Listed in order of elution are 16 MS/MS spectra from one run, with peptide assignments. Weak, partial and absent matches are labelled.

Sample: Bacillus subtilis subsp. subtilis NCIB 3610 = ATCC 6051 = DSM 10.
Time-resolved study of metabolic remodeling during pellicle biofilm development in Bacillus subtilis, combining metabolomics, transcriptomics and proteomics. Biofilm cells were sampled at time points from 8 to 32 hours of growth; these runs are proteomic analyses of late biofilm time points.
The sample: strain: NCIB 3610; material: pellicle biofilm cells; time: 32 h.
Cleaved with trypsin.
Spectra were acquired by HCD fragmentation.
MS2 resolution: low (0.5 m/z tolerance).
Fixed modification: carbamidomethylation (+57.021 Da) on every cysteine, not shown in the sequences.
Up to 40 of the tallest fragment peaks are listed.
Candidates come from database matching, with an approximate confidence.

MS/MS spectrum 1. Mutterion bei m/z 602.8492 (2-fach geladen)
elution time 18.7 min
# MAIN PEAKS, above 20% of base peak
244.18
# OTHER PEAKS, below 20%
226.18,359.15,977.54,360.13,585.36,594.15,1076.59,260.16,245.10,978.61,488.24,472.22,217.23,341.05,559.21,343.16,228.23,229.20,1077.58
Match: KVSSTTIQGGVK [90%]
From protein: Alkaline phosphatase D (phoD, P42251)
Observed mass: 1203.684 Da
Fragment ions:
343.16,y4-NH3
359.15,b7++
488.24,y5
977.54,y10
978.61,y10 isotope
1076.59,y11
1077.58,y11 isotope

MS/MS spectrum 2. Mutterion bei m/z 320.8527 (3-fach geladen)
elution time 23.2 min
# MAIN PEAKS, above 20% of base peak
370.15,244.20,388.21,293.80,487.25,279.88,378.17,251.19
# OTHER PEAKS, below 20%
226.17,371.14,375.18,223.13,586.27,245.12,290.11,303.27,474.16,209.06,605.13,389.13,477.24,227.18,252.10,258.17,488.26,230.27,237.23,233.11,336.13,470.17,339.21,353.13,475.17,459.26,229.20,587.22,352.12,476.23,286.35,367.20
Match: HIHVVMPK [98%]
From protein: Diacylglycerol kinase (dagK, O31502)
Observed mass: 959.536 Da
Fragment ions:
223.13,a2
226.17,y2-H2O
233.11,b2-H2O
244.20,y2 or b4++
251.19,b2
293.80,b5++
370.15,b3-H2O
371.14,b3-H2O isotope
375.18,y3
388.21,b3
389.13,b3 isotope
474.16,y4
487.25,b4
488.26,b4 isotope
586.27,b5
587.22,b5 isotope

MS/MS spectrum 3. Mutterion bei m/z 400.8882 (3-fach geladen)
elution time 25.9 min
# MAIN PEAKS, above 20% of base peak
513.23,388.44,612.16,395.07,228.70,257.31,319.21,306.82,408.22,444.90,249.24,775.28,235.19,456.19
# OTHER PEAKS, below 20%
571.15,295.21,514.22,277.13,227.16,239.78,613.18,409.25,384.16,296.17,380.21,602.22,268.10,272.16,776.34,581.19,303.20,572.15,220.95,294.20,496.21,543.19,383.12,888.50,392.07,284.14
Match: QAILYVGHGSR [99%]
From protein: Sirohydrochlorin ferrochelatase (sirB, O34632)
Observed mass: 1199.643 Da
Fragment ions:
228.70,y4++
257.31,y5++
295.21,b5++ or b3-H2O
306.82,y6++
319.21,y3
388.44,y7++
395.07,parent-H2O+++
408.22,b4-H2O
444.90,y8++
456.19,y4
496.21,y5-NH3
513.23,y5
514.22,y5 isotope
612.16,y6
613.18,y6 isotope
775.28,y7
776.34,y7 isotope
888.50,y8

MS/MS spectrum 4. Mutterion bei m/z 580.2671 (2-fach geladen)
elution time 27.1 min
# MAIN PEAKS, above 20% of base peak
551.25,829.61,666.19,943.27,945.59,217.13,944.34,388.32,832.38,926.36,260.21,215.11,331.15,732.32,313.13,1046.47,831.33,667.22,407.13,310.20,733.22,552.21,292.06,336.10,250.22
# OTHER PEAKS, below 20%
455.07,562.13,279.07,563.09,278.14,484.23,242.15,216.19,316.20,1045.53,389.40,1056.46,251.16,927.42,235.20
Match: DTNYDYGAIK [99%]
From protein: Extracellular metalloprotease (mpr, P39790)
Observed mass: 1158.520 Da
Fragment ions:
217.13,b2
242.15,y2-H2O
260.21,y2
313.13,b3-H2O
331.15,b3 or y3
388.32,y4
389.40,y4 isotope
551.25,y5
552.21,y5 isotope
666.19,y6
667.22,y6 isotope
829.61,y7
943.27,y8

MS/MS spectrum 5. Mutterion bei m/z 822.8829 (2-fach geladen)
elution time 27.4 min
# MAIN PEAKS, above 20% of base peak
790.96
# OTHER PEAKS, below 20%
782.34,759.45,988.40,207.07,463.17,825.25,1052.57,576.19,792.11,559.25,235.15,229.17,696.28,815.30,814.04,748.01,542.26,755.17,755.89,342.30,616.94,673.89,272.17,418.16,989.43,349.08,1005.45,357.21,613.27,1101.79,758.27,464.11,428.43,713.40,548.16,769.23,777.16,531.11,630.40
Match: SFNNIYEM(ox)ANNRR [90%]
From protein: Cryptic catabolic NAD-specific glutamate dehydrogenase GudB (gudB, P50735)
Observed mass: 1643.751 Da
Fragment ions:
207.07,a2
235.15,b2
349.08,b3
463.17,b4
464.11,b4 isotope
542.26,y4-NH3
576.19,b5
630.40,y5
759.45,y6-H2O
814.04,parent-H2O++
1052.57,y8-NH3

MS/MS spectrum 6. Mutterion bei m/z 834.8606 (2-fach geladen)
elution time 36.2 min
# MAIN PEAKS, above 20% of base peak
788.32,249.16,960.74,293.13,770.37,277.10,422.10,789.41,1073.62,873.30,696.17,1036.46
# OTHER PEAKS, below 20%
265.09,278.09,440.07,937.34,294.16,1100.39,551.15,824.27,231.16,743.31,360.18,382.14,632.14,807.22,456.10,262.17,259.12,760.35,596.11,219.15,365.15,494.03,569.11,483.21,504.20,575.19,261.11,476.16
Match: EFYEYLQSDEAM(ox)K [99%]
From protein: Putative ABC transporter substrate-binding lipoprotein YvgL (yvgL, O32208)
Observed mass: 1667.707 Da
Fragment ions:
249.16,a2
259.12,b2-H2O
277.10,b2
365.15,y3
422.10,b3-H2O
440.07,b3
476.16,y4-H2O
494.03,y4
551.15,b4-H2O
569.11,b4
696.17,y6
770.37,y12++
807.22,y7-NH3
824.27,y7
937.34,y8
1100.39,y9

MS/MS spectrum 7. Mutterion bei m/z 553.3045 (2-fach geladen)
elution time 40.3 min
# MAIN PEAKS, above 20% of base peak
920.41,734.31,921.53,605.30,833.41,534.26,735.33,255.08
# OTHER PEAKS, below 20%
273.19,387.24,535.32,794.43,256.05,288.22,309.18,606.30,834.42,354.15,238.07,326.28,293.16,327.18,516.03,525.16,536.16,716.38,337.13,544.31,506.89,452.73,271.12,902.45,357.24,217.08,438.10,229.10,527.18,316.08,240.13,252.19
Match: GQSVEAFVLR [99%]
From protein: Alkaline phosphatase D (phoD, P42251)
Observed mass: 1104.594 Da
Fragment ions:
255.08,b3-H2O
271.12,y2-NH3
273.19,b3
288.22,y2
354.15,b4-H2O
387.24,y3
534.26,y4
535.32,y4 isotope
605.30,y5
606.30,y5 isotope
716.38,y6-H2O
734.31,y6
735.33,y6 isotope
833.41,y7
834.42,y7 isotope
902.45,y8-H2O
920.41,y8
921.53,y8 isotope

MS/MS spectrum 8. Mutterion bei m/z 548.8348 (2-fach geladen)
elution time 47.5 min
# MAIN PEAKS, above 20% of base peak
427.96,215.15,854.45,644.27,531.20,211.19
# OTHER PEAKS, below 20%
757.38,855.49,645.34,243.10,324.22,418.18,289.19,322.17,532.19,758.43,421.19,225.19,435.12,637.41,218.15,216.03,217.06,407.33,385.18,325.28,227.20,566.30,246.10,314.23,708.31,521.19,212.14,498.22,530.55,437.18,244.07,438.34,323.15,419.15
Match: ELPLIIEAAK [99%]
From protein: Endonuclease V (nfi, P96724)
Observed mass: 1095.655 Da
Fragment ions:
215.15,a2
218.15,y2
225.19,b2-H2O
243.10,b2
289.19,y3
322.17,b3-H2O
418.18,y4
419.15,y4 isotope
427.96,y8++
435.12,b4-H2O
531.20,y5
532.19,y5 isotope
566.30,b5
644.27,y6
645.34,y6 isotope
757.38,y7
758.43,y7 isotope
854.45,y8
855.49,y8 isotope

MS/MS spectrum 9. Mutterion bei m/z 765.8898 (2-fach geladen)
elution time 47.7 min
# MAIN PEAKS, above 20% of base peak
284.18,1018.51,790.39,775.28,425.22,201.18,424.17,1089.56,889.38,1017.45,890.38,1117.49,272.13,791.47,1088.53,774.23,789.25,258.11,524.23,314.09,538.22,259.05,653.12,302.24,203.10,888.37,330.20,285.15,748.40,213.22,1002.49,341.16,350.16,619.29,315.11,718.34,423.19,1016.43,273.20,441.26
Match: TTVLDNISYTFEK [90%]
From protein: Uncharacterized ABC transporter ATP-binding protein YybJ (yybJ, P37494)
Observed mass: 1529.765 Da
Fragment ions:
203.10,b2
284.18,b3-H2O
302.24,b3
423.19,y3
524.23,y4
774.23,y6

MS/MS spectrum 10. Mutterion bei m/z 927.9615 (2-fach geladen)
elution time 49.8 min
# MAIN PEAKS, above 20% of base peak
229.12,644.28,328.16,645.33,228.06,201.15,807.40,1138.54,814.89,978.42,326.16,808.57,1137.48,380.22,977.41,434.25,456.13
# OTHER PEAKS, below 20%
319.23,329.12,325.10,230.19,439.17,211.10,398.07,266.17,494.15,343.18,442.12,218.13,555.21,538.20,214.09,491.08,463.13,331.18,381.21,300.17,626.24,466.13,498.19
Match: LNPMVYCGLYPIDTAK [99%]
From protein: Elongation factor 4 (lepA, P37949)
Observed mass: 1853.908 Da
Fragment ions:
211.10,b2-NH3
218.13,y2
228.06,b2
319.23,y3
325.10,b3
434.25,y4
439.17,b4-NH3
456.13,b4
538.20,b5-NH3
555.21,b5
626.24,y6-H2O
644.28,y6
807.40,y7
814.89,y14++
977.41,y9
1137.48,y10

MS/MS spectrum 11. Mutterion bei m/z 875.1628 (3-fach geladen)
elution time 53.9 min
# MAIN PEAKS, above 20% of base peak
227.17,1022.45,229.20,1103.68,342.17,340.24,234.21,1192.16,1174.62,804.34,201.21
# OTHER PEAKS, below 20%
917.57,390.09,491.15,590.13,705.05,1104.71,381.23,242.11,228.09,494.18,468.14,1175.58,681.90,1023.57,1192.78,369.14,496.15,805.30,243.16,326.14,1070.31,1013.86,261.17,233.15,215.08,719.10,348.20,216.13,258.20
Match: LKPEIPEVAENGILIRDEILFSK [90%]
From protein: Uncharacterized protein YdhI (ydhI, O05501)
Observed mass: 2622.467 Da
Fragment ions:
234.21,y2
242.11,b2
381.23,y3
468.14,b4
494.18,y4
681.90,y18+++
1022.45,y18++

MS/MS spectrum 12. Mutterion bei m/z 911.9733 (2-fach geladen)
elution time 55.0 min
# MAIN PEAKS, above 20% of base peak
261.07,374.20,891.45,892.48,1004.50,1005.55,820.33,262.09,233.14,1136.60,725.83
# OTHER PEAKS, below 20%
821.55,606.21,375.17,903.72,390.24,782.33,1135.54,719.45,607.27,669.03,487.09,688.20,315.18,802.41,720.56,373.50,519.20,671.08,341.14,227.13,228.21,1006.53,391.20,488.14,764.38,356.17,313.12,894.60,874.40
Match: MEILNSMLATLSESRK [99%]
From protein: Polyribonucleotide nucleotidyltransferase (pnp, P50849)
Observed mass: 1821.932 Da
Fragment ions:
233.14,a2
261.07,b2
356.17,b3-H2O
374.20,b3
375.17,b3 isotope
390.24,y3
487.09,b4
519.20,y4
606.21,y5
607.27,y5 isotope
669.03,y12++
671.08,b6-NH3
688.20,b6
719.45,y6
725.83,y13++
782.33,y14++
802.41,b7-NH3 or y7-H2O
820.33,y7
874.40,y8-NH3
891.45,y8
903.72,parent-NH3++
1004.50,y9
1135.54,y10

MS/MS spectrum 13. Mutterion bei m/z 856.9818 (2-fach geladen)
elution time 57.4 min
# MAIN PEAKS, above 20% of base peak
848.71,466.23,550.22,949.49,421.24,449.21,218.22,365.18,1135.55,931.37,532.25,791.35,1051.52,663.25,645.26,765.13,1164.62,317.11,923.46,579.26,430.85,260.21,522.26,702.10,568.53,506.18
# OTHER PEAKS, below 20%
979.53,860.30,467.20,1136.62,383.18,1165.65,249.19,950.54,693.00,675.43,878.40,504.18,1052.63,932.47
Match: NAMFTGIHILANAVLK [90%]
From protein: Amidohydrolase AmhX (amhX, P54983)
Observed mass: 1711.949 Da
Fragment ions:
260.21,y2
317.11,b3
421.24,y8++

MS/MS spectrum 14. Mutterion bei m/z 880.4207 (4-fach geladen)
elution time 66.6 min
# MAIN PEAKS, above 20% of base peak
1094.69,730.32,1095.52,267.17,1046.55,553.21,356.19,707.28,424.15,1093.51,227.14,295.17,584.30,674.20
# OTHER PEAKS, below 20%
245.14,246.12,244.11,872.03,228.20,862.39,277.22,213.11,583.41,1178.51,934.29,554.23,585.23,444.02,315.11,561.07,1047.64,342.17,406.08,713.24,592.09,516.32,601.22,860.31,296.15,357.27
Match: DAINM(ox)VEAGADEVPEEIM(ox)LEAIMFGHEEIKR [55%]; alternatively DAINM(ox)VEAGADEVPEEIMLEAIM(ox)FGHEEIKR [5%]
Same sequence; the site is what is uncertain.
Observed mass: 3517.654 Da
Fragment ions, taking the likeliest candidate:
561.07,b5
674.20,y5
730.32,y18+++ or y12++
860.31,b8
1094.69,y18++

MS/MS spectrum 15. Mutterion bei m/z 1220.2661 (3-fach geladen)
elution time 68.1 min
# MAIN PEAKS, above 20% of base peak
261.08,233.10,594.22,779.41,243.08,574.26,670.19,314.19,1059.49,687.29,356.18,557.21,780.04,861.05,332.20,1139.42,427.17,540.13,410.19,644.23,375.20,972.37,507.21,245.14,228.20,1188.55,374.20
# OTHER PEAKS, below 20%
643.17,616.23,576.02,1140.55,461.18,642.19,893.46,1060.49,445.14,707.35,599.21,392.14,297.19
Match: IFLNQAPFSFDLSVMDLYPCLQSGGTLHCVTK [90%]
From protein: D-alanine--D-alanyl carrier protein ligase (dltA, P39581)
Observed mass: 3657.776 Da
Fragment ions:
233.10,a2
243.08,b2-H2O
261.08,b2
356.18,b3-H2O
374.20,b3
507.21,y4
594.22,y11++
599.21,b5-NH3
616.23,b5
644.23,y5
687.29,b6
779.41,y14++
861.05,y15++
972.37,y9
1059.49,y10
1060.49,y10 isotope

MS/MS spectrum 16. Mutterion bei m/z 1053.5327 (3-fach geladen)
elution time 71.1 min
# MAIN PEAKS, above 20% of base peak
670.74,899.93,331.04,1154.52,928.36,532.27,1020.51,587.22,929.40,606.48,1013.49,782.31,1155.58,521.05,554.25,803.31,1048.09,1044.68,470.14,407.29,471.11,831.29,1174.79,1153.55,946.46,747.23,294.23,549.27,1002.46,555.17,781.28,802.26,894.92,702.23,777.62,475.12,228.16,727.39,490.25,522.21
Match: REETAPFHENEITEDINLFDILPLFR [90%]
From protein: Phenolic acid decarboxylase (bsdC, P94405)
Observed mass: 3157.576 Da
Fragment ions:
294.23,b5++
532.27,y4
549.27,b9++
587.22,b5
606.48,b10++
670.74,b11++
727.39,b12++
777.62,b13++
831.29,b7
899.93,b15++
1013.49,b17++
1020.51,y8